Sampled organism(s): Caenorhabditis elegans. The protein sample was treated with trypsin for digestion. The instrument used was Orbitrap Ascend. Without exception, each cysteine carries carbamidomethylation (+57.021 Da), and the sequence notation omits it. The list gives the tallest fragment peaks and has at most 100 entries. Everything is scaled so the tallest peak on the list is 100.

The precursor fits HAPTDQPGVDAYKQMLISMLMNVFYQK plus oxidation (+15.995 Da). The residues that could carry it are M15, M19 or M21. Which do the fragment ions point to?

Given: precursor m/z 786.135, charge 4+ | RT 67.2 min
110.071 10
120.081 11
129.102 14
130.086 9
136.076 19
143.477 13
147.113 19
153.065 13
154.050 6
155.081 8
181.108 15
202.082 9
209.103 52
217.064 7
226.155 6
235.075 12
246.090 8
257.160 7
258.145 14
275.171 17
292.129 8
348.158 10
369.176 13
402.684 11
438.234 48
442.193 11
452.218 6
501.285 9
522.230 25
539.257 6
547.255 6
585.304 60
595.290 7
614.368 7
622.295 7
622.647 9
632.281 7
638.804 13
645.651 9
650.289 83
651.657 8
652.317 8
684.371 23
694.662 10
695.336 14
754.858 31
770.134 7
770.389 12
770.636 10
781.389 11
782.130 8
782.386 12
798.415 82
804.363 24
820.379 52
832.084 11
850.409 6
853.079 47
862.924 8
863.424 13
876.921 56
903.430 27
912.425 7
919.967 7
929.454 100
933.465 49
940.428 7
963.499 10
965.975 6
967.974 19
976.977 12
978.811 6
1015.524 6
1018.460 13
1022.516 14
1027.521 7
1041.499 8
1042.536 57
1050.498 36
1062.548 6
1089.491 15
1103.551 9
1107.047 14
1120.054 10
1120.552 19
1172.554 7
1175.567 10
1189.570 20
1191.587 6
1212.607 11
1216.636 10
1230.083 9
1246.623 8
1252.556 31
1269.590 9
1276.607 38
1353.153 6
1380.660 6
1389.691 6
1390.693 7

So it is M19: HAPTDQPGVDAYKQMLISM[Oxidation]LMNVFYQK. Supporting ion data: y7+ at 929.454, y8+ at 1042.536 and b19++ at 1050.498. Fit: M19, not M21. Modification at M19 explains b15++ at 820.379, b16++ at 876.921 and b17++ at 933.465; modification at M15 does not.

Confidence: very strong, 99%
Identified fragments: 110.071 H immonium, 120.081 F immonium, 129.102 y1-H2O+, 130.086 y1-NH3+, 136.076 Y immonium, 147.113 y1+, 155.081 internal PG, 181.108 a2+, 209.103 b2+, 217.064 internal SM[Oxidation]-H2O, 235.075 internal SM[Oxidation], 246.090 internal MN, 257.160 y2-H2O+, 258.145 y2-NH3+, 275.171 y2+, 292.129 internal YQ, 348.158 internal ISM[Oxidation], 369.176 internal PGVD, 402.684 b8++, 438.234 y3+, 442.193 internal PTDQ, 452.218 b9++, 501.285 internal KQML, 522.230 b5+, 547.255 b15+++, 585.304 y4+, 595.290 y9++, 622.295 a6+, 622.647 b17+++, 632.281 b6-H2O+, 638.804 y10++, 650.289 b6+, 651.657 b18+++, 684.371 y5+, 754.858 b14++, 770.134 p-CH4SO++++, 770.389 p-CH4SO++++ 13C, 770.636 p-CH4SO++++ 13C2, 781.389 y6-NH3+, 798.415 y6+, 804.363 b8+, 820.379 b15++, 853.079 b23+++, 876.921 b16++, 903.430 b9+, 912.425 y7-NH3+, 929.454 y7+, 933.465 b17++, 967.974 b18-H2O++, 976.977 b18++, 1018.460 b10+, 1041.499 b19-H2O++, 1042.536 y8+, 1050.498 b19++, 1089.491 b11+, 1107.047 b20++, 1120.054 y18++, 1120.552 y18++ 13C, 1172.554 b21++, 1189.570 y9+, 1212.607 y10-CH4SO+, 1246.623 y21++, 1252.556 b12+, 1276.607 y10+, 1380.660 b13+, 1389.691 y11+, 1390.693 y11+ 13C